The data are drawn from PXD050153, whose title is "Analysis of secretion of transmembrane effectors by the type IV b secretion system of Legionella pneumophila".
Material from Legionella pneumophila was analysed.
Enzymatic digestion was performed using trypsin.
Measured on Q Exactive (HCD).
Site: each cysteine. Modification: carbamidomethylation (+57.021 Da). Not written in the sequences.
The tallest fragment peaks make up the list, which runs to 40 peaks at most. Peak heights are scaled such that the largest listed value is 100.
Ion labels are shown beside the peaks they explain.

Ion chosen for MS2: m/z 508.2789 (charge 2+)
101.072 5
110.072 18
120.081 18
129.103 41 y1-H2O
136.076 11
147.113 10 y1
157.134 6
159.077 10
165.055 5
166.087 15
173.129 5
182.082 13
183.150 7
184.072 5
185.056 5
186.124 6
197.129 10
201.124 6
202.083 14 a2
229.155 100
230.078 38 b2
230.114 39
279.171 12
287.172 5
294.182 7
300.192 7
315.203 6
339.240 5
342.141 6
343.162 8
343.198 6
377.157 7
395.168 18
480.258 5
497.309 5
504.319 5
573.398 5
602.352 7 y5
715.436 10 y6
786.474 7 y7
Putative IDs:
- NDALN[Deamidated]NLIK (prob. 0.45)
- NDALNN[Deamidated]LIK (prob. 0.40)
Protein: ATP synthase subunit delta (atpH, Q5ZR98)
Organism: Legionella pneumophila
Measured neutral mass: 1014.543 Da